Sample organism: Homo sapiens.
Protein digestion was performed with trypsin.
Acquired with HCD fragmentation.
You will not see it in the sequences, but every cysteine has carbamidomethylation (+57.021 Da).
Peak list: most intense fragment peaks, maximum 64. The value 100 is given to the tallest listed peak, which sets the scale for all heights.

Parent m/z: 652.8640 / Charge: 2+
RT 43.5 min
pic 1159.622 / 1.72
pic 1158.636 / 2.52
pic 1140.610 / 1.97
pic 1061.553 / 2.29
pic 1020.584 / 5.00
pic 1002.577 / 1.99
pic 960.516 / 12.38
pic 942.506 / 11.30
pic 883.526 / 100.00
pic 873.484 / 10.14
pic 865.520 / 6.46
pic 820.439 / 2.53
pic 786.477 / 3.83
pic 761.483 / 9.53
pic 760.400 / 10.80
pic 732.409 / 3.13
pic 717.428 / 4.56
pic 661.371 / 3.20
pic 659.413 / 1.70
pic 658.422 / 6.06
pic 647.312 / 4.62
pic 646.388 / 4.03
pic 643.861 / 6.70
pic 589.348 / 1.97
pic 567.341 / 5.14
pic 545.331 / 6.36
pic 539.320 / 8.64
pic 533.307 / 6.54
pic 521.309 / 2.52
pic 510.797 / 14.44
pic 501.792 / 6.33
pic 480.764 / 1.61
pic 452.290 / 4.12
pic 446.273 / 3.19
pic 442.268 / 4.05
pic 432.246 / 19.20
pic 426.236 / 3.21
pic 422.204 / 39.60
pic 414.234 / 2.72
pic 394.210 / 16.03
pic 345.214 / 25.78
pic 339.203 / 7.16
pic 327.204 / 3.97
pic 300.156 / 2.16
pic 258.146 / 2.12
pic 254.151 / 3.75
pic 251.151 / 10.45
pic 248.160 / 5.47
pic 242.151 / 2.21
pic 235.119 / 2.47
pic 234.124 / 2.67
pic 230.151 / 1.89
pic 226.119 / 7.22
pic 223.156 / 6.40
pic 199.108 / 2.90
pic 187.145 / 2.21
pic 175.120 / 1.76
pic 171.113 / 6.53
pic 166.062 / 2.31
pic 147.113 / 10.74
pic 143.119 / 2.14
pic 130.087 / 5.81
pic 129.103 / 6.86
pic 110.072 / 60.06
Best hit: [Acetyl]-ELHPQLLSPTK (0.99)
Modified residues: acetylation on the N-terminus; Elemental formula: C59H97N15O18; Calculated monoisotopic mass: 1303.7136 Da; Mass error: -0.1 ppm; Matched intensity: 86%; Taxon: Homo sapiens; Measured neutral mass: 1303.713 Da; Order taken from the database: none
Fragment annotation:
* 147.113 = y1
* 248.160 = y2
* 345.214 = y3
* 432.246 = y4
* 545.331 = y5
* 786.477 = y7
* 883.526 = y8
* 442.268 = y8^2
* 1020.584 = y9
* 510.797 = y9^2
* 567.341 = y10^2
* 422.204 = b3
* 647.312 = b5
* 760.400 = b6
* 873.484 = b7
* 960.516 = b8
* 480.764 = b8^2
* 129.103 = y1-18
* 130.087 = y1-17
* 230.151 = y2-18
* 327.204 = y3-18
* 414.234 = y4-18
* 865.520 = y8-18
* 1002.577 = y9-18
* 501.792 = y9-18^2
* 942.506 = b8-18
* 1140.610 = b10-18
* 394.210 = a3
* 732.409 = a6
* 643.861 = p-18^2
* 171.113 = internal PT-28
* 199.108 = internal PT
* 223.156 = internal LH-28
* 226.119 = internal PQ
* 235.119 = internal HP
* 242.151 = internal QL
* 251.151 = internal LH
* 339.203 = internal PQL
* 452.290 = internal PQLL
* 539.320 = internal PQLLS
* 110.072 = imm(H)